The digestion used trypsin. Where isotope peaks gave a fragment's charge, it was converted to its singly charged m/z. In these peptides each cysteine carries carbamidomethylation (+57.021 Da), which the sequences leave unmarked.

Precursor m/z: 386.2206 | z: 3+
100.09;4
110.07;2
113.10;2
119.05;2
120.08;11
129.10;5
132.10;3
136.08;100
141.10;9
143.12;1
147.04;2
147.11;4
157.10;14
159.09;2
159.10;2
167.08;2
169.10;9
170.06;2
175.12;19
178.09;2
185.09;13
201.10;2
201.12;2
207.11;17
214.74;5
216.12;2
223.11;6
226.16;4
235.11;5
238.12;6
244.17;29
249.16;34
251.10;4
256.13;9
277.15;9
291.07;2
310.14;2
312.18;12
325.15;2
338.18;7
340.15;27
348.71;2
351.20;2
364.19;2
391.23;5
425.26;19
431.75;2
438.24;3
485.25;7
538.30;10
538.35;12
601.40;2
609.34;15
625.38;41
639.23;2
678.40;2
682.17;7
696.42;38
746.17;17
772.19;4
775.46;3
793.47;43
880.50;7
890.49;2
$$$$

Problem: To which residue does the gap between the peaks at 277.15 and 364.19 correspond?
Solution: The two peaks differ by 87.04; this matches serine (S), residue mass 87.03.

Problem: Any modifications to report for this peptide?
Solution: No.

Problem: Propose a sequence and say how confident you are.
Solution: LYSPASLLHR
Probability: 99%
Alternative assignments: none

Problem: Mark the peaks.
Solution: 175.12 = y1+; 312.18 = y2+; 425.26 = y3+; 538.35 = y4+; 625.38 = y5+; 696.42 = y6+; 348.71 = y6++; 793.47 = y7+; 880.50 = y8+; 277.15 = b2+; 364.19 = b3+; 678.40 = y6-H2O+; 775.46 = y7-H2O+; 431.75 = y8-H2O++; 249.16 = a2+; 141.10 = PA-CO internal; 157.10 = SP-CO internal; 167.08 = SP-H2O internal; 169.10 = PA internal; 185.09 = SP internal; 201.12 = SL internal; 223.11 = YS-CO internal; 238.12 = SPA-H2O internal; 251.10 = YS internal; 256.13 = SPA internal; 110.07 = Imm-H; 136.08 = Imm-Y

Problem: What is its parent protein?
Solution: Vacuolar protein-sorting-associated protein 37 homolog 1 (LOC104210224, A0A1U7UT28, Nicotiana sylvestris), residues 168 to 177.